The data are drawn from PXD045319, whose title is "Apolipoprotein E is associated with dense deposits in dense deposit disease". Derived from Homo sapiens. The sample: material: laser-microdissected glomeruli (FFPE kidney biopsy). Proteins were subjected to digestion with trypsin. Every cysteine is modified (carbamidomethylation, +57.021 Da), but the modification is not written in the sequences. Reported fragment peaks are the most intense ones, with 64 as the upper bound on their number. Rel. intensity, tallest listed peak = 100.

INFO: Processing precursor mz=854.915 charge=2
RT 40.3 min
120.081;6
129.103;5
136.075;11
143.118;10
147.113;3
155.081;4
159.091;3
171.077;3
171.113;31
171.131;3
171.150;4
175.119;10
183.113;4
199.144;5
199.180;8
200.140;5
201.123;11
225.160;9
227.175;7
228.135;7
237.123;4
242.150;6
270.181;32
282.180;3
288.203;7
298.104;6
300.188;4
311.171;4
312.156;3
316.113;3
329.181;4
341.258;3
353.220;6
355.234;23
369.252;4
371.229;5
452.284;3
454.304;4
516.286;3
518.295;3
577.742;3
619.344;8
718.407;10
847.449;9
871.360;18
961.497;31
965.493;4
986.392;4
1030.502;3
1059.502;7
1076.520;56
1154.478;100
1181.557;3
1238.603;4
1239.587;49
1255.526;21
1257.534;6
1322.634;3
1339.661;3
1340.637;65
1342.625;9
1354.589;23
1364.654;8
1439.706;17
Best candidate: unassigned